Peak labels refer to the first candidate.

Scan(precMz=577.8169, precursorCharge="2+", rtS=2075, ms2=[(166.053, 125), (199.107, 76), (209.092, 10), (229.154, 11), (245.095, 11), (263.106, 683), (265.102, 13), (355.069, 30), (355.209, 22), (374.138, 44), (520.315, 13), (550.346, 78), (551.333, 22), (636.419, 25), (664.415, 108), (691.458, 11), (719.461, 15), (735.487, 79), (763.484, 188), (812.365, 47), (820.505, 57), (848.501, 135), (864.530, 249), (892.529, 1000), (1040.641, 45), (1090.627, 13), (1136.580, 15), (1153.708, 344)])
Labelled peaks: y1 +M(ox) 166.053; y2 +P 263.106; b2 +TP 199.107; b3 +R 355.209; b5 +PV 551.333; b6 +I 664.415; b7 +V 763.484; b8 +E 892.529; y2-H2O 245.095; y3-H2O 374.138; a6 636.419; a7 735.487; a8 864.530
Leading candidate: TPRPVIVEPM(ox)
Probability: 0.99
Mods: oxidation on M10; Monoisotopic mass: 1153.6165 Da; Error: +2.4 ppm; Intensity explained: 76%; Bonds covered: 7 of 9; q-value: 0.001; Protein match: Paraspeckle component 1 (PSPC1, Q8WXF1); Species: Homo sapiens; Order not shown by the fragments: T1-P2, P4-V5

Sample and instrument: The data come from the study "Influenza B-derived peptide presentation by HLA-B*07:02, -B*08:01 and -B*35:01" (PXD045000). The sample is from Homo sapiens. Sample conditions: strain: C1R.B*07:02; material: B-lymphoblastoid cells; genotype: transfected with HLA-B*07:02; treatment: uninfected; extract: HLA class I peptides immunopurified with W6/32 antibody; fraction: pool 7. These peptides were analyzed without prior protease digestion. Recorded on Q Exactive.